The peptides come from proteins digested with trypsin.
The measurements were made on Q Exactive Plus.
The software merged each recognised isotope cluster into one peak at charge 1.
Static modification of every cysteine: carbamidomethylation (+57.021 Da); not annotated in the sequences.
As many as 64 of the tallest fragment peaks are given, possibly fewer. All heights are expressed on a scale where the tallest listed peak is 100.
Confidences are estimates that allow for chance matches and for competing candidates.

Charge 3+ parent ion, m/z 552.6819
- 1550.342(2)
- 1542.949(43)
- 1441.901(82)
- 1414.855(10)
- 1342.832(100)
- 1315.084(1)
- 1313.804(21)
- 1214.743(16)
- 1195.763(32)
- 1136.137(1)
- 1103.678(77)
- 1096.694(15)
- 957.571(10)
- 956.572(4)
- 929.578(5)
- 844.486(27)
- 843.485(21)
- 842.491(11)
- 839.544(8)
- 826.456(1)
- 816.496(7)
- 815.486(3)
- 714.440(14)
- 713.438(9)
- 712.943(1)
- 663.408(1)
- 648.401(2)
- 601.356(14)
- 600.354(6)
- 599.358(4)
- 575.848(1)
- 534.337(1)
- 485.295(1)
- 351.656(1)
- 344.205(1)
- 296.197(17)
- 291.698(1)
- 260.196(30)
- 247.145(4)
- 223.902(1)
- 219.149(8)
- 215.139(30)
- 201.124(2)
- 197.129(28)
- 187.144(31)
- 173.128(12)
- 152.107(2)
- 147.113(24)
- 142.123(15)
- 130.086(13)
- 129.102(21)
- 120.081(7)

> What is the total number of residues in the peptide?
It has 15 residues.

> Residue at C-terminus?
Lysine, symbol K.

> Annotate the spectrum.
1342.832 → y(12)
1441.901 → y(13)
1542.949 → y(14)
1195.763 → y(11)
187.144 → a(2)
215.139 → b(2)
197.129 → b(2)-H2O
147.113 → y(1)
129.102 → y(1)-H2O
296.197 → b(3)-H2O
1096.694 → y(10)
130.086 → y(1)-NH3
173.128 → int(TV-CO)
219.149 → int(VF-CO)
839.544 → y(8)
120.081 → Imm-F
247.145 → int(VF)
201.124 → int(TV)
663.408 → y(12)-NH3++
712.943 → y(13)-NH3++

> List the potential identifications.
ITVFVTRPGLVIGRK (99%)

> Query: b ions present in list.
b2.